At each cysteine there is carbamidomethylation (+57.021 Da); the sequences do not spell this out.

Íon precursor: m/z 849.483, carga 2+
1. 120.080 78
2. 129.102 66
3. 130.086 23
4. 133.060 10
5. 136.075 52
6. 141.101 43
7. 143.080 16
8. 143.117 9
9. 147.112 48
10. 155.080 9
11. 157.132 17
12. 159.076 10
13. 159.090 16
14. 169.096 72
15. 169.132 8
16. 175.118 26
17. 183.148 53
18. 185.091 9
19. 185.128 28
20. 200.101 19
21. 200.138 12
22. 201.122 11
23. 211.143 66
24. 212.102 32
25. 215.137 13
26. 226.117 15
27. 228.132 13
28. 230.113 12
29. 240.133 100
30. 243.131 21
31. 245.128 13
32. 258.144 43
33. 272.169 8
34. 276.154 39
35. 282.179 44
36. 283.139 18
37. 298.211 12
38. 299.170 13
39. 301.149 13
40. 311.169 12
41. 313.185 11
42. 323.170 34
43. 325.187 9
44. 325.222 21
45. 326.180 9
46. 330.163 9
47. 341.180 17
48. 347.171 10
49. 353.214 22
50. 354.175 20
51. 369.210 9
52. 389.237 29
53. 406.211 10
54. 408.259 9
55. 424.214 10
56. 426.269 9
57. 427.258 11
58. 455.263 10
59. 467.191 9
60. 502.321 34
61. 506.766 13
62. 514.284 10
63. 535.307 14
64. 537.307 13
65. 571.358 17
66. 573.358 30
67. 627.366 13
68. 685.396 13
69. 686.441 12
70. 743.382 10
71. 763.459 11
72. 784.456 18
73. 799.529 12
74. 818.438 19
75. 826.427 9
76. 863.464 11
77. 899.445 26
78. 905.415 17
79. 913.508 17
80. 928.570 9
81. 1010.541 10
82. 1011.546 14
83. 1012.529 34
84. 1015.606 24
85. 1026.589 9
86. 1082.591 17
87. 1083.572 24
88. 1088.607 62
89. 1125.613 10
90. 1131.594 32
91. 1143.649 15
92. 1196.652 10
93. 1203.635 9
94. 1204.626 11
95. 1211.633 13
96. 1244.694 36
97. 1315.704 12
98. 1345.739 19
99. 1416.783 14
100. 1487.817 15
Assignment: LPAATTQSELLALIEK
Confidence in the match: very strong
Theoretical neutral mass: 1696.9611 Da; Intensity explained: 43%; Backbone bonds with an ion: 14 of 15; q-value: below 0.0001; Residues whose order the peaks leave open: L1-P2
Fragment annotation: 147.112 is y1, 276.154 is y2, 389.237 is y3, 502.321 is y4, 573.358 is y5, 686.441 is y6, 799.529 is y7, 928.570 is y8, 1015.606 is y9, 1143.649 is y10, 1244.694 is y11, 1345.739 is y12, 1416.783 is y13, 1487.817 is y14, 211.143 is b2, 282.179 is b3, 353.214 is b4, 899.445 is b9, 1012.529 is b10, 1125.613 is b11, 1196.652 is b12, 129.102 is y1-H2O, 130.086 is y1-NH3, 258.144 is y2-H2O, 537.307 is b6-H2O, 183.148 is a2, 325.222 is a4, 240.133 is internal PAA, 298.211 is internal LLA, 330.163 is internal SEL, 341.180 is internal PAAT

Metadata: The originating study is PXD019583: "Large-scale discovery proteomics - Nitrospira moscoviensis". Biological source: Nitrospira moscoviensis. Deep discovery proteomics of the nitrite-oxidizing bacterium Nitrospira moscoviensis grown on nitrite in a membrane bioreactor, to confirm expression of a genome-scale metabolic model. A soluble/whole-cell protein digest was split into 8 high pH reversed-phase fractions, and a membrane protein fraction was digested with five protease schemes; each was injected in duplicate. Cleaved with trypsin. The mass spectrometer was Q Exactive.